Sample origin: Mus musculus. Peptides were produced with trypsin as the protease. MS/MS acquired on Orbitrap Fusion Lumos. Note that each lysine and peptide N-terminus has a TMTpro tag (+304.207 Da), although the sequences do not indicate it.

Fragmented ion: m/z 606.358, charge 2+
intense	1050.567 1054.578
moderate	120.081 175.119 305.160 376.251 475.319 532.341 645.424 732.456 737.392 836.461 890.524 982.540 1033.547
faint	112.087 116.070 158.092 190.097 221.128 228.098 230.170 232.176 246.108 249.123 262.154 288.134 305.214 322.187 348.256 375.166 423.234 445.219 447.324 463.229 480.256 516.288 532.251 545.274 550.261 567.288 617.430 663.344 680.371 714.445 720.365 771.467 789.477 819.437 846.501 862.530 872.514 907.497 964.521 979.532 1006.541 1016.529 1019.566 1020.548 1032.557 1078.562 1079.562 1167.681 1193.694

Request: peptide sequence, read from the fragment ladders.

Precursor at m/z 606.358 and 2+, hence neutral mass 1210.701 Da.

y-ion series, C-terminus onward, starting at 19.018 (water plus a proton):
y1 175.119: +156.101 = R
y2 322.187: +147.068 = F
y3 423.234: +101.047 = T
y4 480.256: +57.022 = G
y5 567.288: +87.032 = S
y6 680.371: +113.083 = L/I
y7 737.392: +57.021 = G
y8 836.461: +99.069 = V
Last y -> MH+ (whole peptide): 375.25 = A with the terminal +304.21

Stepping through the b ions from the N-terminus, beginning from a proton (1.007):
b1 376.251: +375.244 = A with the terminal +304.21
b2 475.319: +99.068 = V
b3 532.341: +57.022 = G
b4 645.424: +113.083 = L/I
b5 732.456: +87.032 = S
b6 789.477: +57.021 = G
b7 890.524: +101.047 = T
Between the last b ion and the whole peptide (MH+ - H2O): 303.17 = possibly F + R (order not shown)

We match the spectrum to AVGLSGTFR, calculated mass 1210.699 Da. The mass differences alone cannot distinguish L from I.

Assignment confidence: firm
Explained peaks: 112.087 imm R-NH3, 120.081 imm F, 158.092 y1-NH3, 175.119 y1, 221.128 int. TF-CO, 228.098 int. SGT-H2O, 246.108 int. SGT, 249.123 int. TF, 305.160 y2-NH3, 305.214 cleaved tag, 322.187 y2, 348.256 a1, 376.251 b1, 423.234 y3, 447.324 a2, 463.229 y4-NH3, 475.319 b2, 480.256 y4, 532.341 b3, 550.261 y5-NH3, 567.288 y5, 617.430 a4, 645.424 b4, 663.344 y6-NH3, 680.371 y6, 714.445 b5-H2O, 720.365 y7-NH3, 732.456 b5, 737.392 y7, 771.467 b6-H2O, 789.477 b6, 819.437 y8-NH3, 836.461 y8, 862.530 a7, 872.514 b7-H2O, 890.524 b7